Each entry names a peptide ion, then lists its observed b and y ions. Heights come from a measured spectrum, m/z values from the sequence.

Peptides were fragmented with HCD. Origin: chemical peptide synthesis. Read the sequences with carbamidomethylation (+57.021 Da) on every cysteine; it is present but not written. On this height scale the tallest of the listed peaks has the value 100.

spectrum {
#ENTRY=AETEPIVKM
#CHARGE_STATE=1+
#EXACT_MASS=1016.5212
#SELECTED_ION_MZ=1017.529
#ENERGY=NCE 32
201.087/23.0 <b2>;278.153/54.3 <y2>;302.135/24.1 <b3>;377.222/35.6 <y3>;431.177/35.3 <b4>;
490.306/8.2 <y4>;528.230/26.0 <b5>;587.359/100.0 <y5>;641.314/39.7 <b6>;740.383/21.4 <b7>;
817.449/9.7 <y7>
}

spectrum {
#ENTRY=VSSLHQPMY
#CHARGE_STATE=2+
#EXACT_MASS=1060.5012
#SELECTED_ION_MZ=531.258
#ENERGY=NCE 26
182.081/100.0 <y1>;187.108/44.2 <b2>;274.140/1.8 <b3>;313.122/16.5 <y2>;326.674/17.3 <b6++>;
375.201/34.3 <b7++>;387.224/0.6 <b4>;410.174/26.1 <y3>;438.208/4.1 <y7++>;440.721/21.0 <b8++>;
481.724/5.7 <y8++>;524.283/11.7 <b5>;538.233/7.5 <y4>;652.341/60.2 <b6>;675.292/9.3 <y5>;
749.394/10.5 <b7>;788.376/4.2 <y6>;875.408/41.1 <y7>;880.435/58.4 <b8>;962.440/43.8 <y8>
}

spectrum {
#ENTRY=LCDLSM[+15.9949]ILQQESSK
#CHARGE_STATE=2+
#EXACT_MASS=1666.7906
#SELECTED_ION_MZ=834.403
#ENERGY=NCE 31
147.113/13.9 <y1>;234.145/12.7 <y2>;274.122/39.2 <b2>;321.177/21.3 <y3>;389.149/100.0 <b3>;
450.219/22.8 <y4>;502.233/11.8 <b4>;578.278/27.8 <y5>;706.337/45.8 <y6>;736.300/6.0 <b6>;
777.861/4.8 <y13++>;819.421/59.0 <y7>;849.384/13.2 <b7>;932.505/32.7 <y8>;1079.540/14.9 <y9>;
1166.572/46.9 <y10>;1279.656/14.1 <y11>;1394.683/21.0 <y12>
}

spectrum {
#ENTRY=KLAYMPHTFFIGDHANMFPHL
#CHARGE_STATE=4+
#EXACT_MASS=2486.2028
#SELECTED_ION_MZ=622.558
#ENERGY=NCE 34
132.102/69.3 <y1>;242.186/18.4 <b2>;269.161/81.2 <y2>;313.223/7.3 <b3>;366.214/100.0 <y3>;
421.223/17.8 <b7++>;471.747/15.8 <b8++>;483.734/15.8 <y8++>;513.282/15.4 <y4>;553.610/9.4 <b14+++>;
569.759/9.5 <y10++>;577.289/7.1 <b15+++>;595.284/12.1 <y15+++>;607.327/18.9 <b5>;615.303/41.8 <b16+++>;
618.815/22.4 <b10++>;626.301/6.6 <y11++>;627.635/25.6 <y16+++>;644.323/11.2 <y5>;658.983/12.3 <b17+++>;
671.315/7.0 <y17+++>;699.835/14.0 <y12++>;704.380/14.8 <b6>;749.349/12.4 <y19+++>;758.365/58.6 <y6>;
761.382/14.9 <b13++>;773.369/6.6 <y13++>;823.893/17.0 <y14++>;829.403/16.1 <y7>;841.439/5.5 <b7>;
922.451/6.1 <b16++>;940.949/15.0 <y16++>;987.971/6.4 <b17++>;1138.510/6.5 <y10>
}

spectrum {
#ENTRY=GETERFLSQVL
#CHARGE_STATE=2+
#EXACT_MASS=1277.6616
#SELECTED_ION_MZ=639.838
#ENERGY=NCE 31
132.102/14.6 <y1>;187.071/9.0 <b2>;231.170/20.5 <y2>;573.263/8.5 <b5>;574.291/5.1 <b10++>;
720.331/11.3 <b6>;833.415/40.4 <b7>;920.447/24.3 <b8>;1048.506/100.0 <b9>;1147.574/12.0 <b10>
}

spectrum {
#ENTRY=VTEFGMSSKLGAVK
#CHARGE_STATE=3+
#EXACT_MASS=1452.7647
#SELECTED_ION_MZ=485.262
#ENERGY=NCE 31
147.113/60.1 <y1>;201.123/42.7 <b2>;244.166/3.8 <y5++>;246.181/12.8 <y2>;317.218/4.1 <y3>;
374.240/13.0 <y4>;395.245/15.0 <y8++>;460.765/9.9 <y9++>;487.324/11.8 <y5>;489.276/43.4 <y10++>;
562.810/100.0 <y11++>;615.419/5.0 <y6>;627.332/48.5 <y12++>;677.855/69.6 <y13++>;702.451/17.5 <y7>;
789.483/37.6 <y8>;920.523/8.0 <y9>;977.545/32.6 <y10>;1124.613/13.7 <y11>
}

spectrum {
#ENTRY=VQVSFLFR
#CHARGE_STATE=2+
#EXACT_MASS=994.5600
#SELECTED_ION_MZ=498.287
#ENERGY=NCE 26
175.119/2.0 <y1>;228.134/57.5 <b2>;291.674/0.2 <y4++>;322.187/3.9 <y2>;327.203/6.9 <b3>;
335.190/0.9 <y5++>;384.724/0.2 <y6++>;414.235/1.0 <b4>;435.271/5.9 <y3>;448.753/3.5 <y7++>;
582.340/6.8 <y4>;669.372/42.3 <y5>;674.387/0.1 <b6>;768.440/100.0 <y6>;896.499/5.6 <y7>
}

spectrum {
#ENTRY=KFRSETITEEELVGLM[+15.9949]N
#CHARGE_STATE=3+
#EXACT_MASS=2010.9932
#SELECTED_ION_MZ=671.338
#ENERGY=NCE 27
133.061/67.0 <y1>;280.096/83.9 <y2>;375.201/1.8 <b6++>;393.180/7.9 <y3>;431.743/8.9 <b7++>;
450.202/18.6 <y4>;482.267/6.3 <b8++>;546.788/11.7 <b9++>;549.270/11.4 <y5>;611.309/16.0 <b10++>;
675.830/56.4 <b11++>;732.372/70.6 <b12++>;749.394/4.6 <b6>;781.907/41.9 <b13++>;810.417/100.0 <b14++>;
862.478/7.5 <b7>;866.959/58.8 <b15++>;940.477/25.2 <b16++>;963.526/2.9 <b8>;1092.568/2.4 <b9>
}

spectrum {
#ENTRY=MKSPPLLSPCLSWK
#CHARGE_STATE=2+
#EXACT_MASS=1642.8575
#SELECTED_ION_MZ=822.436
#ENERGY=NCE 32
147.113/10.2 <y1>;260.143/26.7 <b2>;333.192/8.8 <y2>;347.175/19.3 <b3>;420.224/9.2 <y3>;
444.228/2.3 <b4>;533.308/3.4 <y4>;600.826/11.4 <y10++>;649.352/100.0 <y11++>;654.364/1.3 <b6>;
692.868/3.7 <y12++>;756.916/1.9 <y13++>;767.448/2.0 <b7>;790.392/30.6 <y6>;854.480/1.4 <b8>;
877.424/25.3 <y7>;990.508/17.1 <y8>;1103.592/6.6 <y9>;1200.645/31.5 <y10>;1297.697/24.0 <y11>;
1384.729/16.1 <y12>
}

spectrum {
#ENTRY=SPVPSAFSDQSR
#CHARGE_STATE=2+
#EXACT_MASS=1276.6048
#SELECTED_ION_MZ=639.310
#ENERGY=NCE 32
175.119/1.7 <y1>;185.092/40.8 <b2>;262.151/0.9 <y2>;284.160/15.4 <b3>;370.172/0.3 <y6++>;
381.213/1.1 <b4>;390.210/10.5 <y3>;449.207/0.1 <y8++>;468.245/0.4 <b5>;497.733/33.3 <y9++>;
505.237/2.0 <y4>;539.282/0.4 <b6>;547.267/2.0 <y10++>;592.269/8.4 <y5>;595.794/0.1 <y11++>;
686.351/0.3 <b7>;739.337/10.7 <y6>;810.374/11.6 <y7>;897.406/18.5 <y8>;994.459/100.0 <y9>;
1093.527/6.5 <y10>;1103.500/0.2 <b11>
}

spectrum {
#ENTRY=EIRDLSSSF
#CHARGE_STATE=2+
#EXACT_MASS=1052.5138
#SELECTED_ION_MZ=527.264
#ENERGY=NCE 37
166.086/100.0 <y1>;243.134/1.3 <b2>;253.118/38.5 <y2>;257.635/0.8 <b4++>;314.177/0.4 <b5++>;
340.150/0.9 <y3>;357.693/0.5 <b6++>;399.235/6.8 <b3>;514.262/20.9 <b4>;627.346/13.5 <b5>;
714.378/24.0 <b6>;801.410/24.9 <b7>;811.394/6.3 <y7>;888.442/18.8 <b8>;924.479/0.6 <y8>
}